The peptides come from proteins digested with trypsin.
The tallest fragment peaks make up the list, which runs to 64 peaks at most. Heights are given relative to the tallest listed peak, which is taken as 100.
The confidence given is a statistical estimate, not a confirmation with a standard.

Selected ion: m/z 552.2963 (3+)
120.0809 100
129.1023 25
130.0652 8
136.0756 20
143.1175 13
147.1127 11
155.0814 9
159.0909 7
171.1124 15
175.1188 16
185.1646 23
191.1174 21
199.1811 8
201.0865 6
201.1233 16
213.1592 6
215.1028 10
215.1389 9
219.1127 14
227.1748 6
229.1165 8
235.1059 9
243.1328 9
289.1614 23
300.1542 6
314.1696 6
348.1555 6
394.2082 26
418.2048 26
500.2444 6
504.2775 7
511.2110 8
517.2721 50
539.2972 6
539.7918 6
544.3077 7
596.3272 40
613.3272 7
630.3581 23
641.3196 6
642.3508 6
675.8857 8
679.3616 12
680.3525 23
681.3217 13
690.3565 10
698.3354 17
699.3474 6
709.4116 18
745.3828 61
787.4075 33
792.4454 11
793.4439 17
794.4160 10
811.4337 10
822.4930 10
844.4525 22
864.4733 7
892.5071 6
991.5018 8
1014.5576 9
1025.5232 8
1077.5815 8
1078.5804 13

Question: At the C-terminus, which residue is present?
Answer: It is arginine (R).

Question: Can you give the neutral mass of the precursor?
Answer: Subtract 1.00728 from the m/z and multiply the result by 3: 1653.867 Da.

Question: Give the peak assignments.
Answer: y1 +R at 175.12, y2 +N at 289.16, y3 +E at 418.20, y4 +V at 517.27, y5 +I at 630.36, y6 +D at 745.38, y7 +V at 844.45, y9 +GI at 1014.56, b2 +LG at 171.11, b7 at 641.32, b9 +GI at 811.43, b11 +VD at 1025.52, y4-NH3 at 500.24, y5-NH3 at 613.33, b6-NH3 at 511.21, b8-NH3 at 681.32, a2 at 143.12

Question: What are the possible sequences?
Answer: LGGENGIGIVDIVENR
Confidence: 99%

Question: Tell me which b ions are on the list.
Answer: b2, b7, b9 and b11.

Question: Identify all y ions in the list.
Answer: y1, y2, y3, y4, y5, y6, y7 and y9.